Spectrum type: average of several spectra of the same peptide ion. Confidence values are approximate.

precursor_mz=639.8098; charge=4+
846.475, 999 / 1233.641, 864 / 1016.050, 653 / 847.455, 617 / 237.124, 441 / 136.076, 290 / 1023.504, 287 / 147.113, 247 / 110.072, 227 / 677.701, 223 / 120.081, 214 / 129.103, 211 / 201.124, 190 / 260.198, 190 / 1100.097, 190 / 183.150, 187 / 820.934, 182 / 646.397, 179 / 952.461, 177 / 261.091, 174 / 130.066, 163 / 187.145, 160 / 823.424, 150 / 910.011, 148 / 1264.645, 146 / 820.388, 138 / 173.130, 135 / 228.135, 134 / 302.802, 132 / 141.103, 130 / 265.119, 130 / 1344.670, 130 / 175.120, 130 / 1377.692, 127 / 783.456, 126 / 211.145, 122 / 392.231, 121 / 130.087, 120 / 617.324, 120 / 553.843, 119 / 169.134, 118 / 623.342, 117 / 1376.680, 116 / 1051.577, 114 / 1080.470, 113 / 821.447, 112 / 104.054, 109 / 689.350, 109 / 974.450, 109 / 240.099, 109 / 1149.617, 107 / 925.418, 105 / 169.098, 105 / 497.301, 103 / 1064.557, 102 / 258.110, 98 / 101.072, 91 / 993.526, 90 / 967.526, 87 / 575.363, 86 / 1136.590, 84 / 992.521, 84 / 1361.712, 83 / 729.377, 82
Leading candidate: EQFSSLQM[+15.9949]EVQPLAEAEYAELK
Conf.: 99%
Modified residues: oxidation on M8
Calculated monoisotopic mass: 2555.2101 Da
Backbone bonds with an ion: 11 of 21
Ions assigned: y1 at 147.113, y2 at 260.198, y5 at 623.342, y7 at 823.424, y8 at 952.461, y9 at 1023.504, y10 at 1136.590, y11 at 1233.641, y11^2 at 617.324, y12 at 1361.712, b2 at 258.110, b7 at 820.388, y1-H2O at 129.103, y1-NH3 at 130.087, y12-NH3 at 1344.670, b2-H2O at 240.099, imm. Q at 101.072, imm. M at 104.054, imm. F at 120.081, imm. Y at 136.076

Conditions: This sample is of Escherichia coli origin. Fragmentation was carried out by HCD.